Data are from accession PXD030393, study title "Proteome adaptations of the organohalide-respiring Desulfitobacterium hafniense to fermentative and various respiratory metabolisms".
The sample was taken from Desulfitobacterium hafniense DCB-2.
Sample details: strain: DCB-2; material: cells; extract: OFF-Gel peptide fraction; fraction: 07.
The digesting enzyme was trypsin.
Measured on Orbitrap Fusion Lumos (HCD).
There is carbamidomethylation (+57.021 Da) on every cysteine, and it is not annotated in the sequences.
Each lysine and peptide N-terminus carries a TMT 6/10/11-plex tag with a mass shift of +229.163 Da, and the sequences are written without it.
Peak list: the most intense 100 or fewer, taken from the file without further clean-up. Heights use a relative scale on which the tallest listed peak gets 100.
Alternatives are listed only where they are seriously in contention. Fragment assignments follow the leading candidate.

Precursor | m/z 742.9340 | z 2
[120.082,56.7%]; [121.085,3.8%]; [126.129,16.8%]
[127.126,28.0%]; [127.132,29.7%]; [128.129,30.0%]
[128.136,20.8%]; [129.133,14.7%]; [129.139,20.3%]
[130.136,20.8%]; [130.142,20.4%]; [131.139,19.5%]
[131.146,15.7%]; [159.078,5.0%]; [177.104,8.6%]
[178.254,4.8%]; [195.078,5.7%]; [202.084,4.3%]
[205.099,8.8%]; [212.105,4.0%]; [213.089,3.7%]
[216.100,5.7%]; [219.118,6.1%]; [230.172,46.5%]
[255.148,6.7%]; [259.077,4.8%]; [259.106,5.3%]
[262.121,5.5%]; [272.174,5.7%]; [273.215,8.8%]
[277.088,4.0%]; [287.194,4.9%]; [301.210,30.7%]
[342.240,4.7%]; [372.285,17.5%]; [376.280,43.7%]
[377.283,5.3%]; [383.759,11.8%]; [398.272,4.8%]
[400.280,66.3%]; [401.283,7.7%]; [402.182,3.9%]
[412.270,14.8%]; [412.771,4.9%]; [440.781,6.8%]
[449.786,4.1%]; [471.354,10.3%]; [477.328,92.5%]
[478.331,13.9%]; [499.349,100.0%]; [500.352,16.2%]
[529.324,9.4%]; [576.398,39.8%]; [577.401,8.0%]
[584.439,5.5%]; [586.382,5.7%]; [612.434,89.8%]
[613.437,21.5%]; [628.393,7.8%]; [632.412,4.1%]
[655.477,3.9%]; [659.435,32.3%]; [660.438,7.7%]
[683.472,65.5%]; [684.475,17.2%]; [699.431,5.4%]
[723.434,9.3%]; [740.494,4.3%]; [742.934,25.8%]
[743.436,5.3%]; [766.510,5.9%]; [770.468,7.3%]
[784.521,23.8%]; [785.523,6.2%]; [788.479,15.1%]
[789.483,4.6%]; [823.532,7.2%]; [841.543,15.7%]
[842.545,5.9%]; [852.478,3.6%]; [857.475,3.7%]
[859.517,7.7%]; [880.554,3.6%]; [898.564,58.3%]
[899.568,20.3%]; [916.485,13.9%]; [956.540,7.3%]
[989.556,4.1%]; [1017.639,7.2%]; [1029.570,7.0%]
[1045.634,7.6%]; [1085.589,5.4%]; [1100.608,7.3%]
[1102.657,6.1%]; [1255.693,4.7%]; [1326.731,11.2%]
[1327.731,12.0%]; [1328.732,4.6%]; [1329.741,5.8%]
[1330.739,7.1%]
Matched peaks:
272.174	y2 +PR
857.475	y8
956.540	y9 +V
1085.589	y10 +E
287.194	b1 +G
400.280	b2 +I
529.324	b3 +E
628.393	b4 +V
699.431	b5 +A
916.485	b7 +CG
1029.570	b8 +L
1100.608	b9 +A
255.148	y2-17
372.285	a2
742.934	precursor^2
230.172	whole tag
126.129	reporter ion
127.126	reporter ion
127.132	reporter ion
128.129	reporter ion
128.136	reporter ion
129.133	reporter ion
129.139	reporter ion
130.136	reporter ion
130.142	reporter ion
131.139	reporter ion
131.146	reporter ion
401.283	b2 iso1
743.436	precursor^2 iso1
Proposed sequence: GIEVACGLALPR
Confidence: high
PTMs: only the fixed ones
Theoretical neutral mass: 1483.8384 Da
Mass error: +10.1 ppm
Intensity explained: 31%
Cleavages seen: 9 of 11
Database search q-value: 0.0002
Source protein: Uncharacterized protein (Dhaf_1738, B8FPX0)
Position in protein: 85-96